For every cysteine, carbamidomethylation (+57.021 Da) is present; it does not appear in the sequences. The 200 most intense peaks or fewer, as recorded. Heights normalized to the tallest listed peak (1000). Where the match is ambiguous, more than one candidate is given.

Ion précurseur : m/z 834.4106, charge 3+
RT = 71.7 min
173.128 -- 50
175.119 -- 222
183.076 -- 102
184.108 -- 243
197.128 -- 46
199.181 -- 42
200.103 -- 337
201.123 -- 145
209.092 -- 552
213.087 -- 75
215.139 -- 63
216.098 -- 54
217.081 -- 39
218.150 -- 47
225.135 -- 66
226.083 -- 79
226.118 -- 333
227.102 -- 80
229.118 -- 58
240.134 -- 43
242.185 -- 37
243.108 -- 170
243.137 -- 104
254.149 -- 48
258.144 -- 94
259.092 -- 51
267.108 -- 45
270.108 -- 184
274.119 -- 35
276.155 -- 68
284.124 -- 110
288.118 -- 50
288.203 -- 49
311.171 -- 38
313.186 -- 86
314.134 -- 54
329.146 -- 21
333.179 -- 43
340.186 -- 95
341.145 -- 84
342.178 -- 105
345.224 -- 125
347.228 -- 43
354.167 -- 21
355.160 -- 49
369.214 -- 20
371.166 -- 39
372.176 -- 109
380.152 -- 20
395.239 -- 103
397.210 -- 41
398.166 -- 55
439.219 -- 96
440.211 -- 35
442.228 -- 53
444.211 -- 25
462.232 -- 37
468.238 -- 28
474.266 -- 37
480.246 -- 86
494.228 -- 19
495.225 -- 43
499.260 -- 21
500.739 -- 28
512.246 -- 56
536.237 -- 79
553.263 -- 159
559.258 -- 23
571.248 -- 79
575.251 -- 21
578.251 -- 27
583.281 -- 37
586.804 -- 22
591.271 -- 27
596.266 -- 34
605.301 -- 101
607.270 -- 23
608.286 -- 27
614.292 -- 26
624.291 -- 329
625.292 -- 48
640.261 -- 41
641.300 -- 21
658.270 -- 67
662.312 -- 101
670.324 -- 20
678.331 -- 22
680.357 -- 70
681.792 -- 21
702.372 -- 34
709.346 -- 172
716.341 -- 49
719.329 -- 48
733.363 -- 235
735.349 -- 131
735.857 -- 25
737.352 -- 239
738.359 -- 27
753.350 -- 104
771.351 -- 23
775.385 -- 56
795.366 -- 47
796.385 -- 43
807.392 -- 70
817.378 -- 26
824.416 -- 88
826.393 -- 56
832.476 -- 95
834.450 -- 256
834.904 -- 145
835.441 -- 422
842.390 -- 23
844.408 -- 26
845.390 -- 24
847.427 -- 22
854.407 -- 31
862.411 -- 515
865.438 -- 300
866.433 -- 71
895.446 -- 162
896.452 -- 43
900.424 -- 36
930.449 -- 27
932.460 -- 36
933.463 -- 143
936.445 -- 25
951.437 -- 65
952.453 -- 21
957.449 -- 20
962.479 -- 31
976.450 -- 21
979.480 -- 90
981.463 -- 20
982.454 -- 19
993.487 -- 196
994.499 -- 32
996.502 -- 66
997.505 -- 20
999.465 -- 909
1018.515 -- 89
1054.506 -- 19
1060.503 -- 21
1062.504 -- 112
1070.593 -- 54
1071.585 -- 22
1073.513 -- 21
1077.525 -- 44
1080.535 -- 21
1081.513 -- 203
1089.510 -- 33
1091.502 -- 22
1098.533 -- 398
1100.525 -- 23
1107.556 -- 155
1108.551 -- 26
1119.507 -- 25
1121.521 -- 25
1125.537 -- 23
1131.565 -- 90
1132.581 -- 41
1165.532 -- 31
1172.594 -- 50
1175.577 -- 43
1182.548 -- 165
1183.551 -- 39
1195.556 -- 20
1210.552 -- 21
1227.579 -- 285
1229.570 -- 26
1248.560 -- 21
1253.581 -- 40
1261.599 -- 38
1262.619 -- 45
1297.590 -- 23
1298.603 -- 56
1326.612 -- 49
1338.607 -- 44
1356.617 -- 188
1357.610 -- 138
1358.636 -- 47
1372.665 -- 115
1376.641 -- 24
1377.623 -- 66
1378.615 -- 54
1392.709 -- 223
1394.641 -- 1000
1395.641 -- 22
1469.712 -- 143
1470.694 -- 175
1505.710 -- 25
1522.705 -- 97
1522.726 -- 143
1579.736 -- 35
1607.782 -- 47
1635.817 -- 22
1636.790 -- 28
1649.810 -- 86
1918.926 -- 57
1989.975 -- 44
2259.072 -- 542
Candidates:
- NKPGDAGPELKPDTGEASIANYEK (99%)
Calculated mass: 2500.2082 Da
Backbone bonds with an ion: 16 of 23
Protein match: Succinate dehydrogenase [ubiquinone] flavoprotein subunit, mitochondrial (G4LY63)
Taxon: Schistosoma mansoni
Fragment matches: 225.135 b2-H2O, 226.118 b2-NH3, 258.144 y2-H2O, 270.108 int PGD, 276.155 y2, 284.124 int GPE, 288.118 int TGE, 314.134 int PDT, 340.186 int PEL, 341.145 int PGDA, 355.160 int AGPE, 397.210 int GPEL, 398.166 int PGDAG, 439.219 y3, 442.228 int KPDT, 462.232 int IANY, 494.228 b5-H2O, 495.225 b5-NH3, 512.246 b5, 536.237 y4-NH3, 553.263 y4, 583.281 b6, 607.270 y5-NH3, 624.291 y5, 625.292 y5 iso1, 680.357 int PELKPD, 737.352 b8, 738.359 b8 iso1, 753.350 y14-NH3++, 795.366 b16-NH3++, 807.392 y7-NH3, 824.416 y7, 895.446 y8, 896.452 y8 iso1, 930.449 b19-H2O++, 979.480 b10, 1081.513 y10, 1107.556 b11, 1108.551 b11 iso1, 1121.521 y22-NH3++, 1165.532 y11-NH3, 1182.548 y11, 1183.551 y11 iso1, 1297.590 y12, 1376.641 y13-H2O, 1377.623 y13-NH3, 1378.615 y13-NH3 iso1, 1394.641 y13, 1395.641 y13 iso1, 1505.710 y14-NH3, 1522.726 y14, 1635.817 y15, 1918.926 y18, 1989.975 y19, 2259.072 y22

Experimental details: Material from Schistosoma mansoni was analysed. Sample details: material: male posterior third (back end); time: adult, 45 days after mouse infection; sex: male. Cleavage enzyme: trypsin.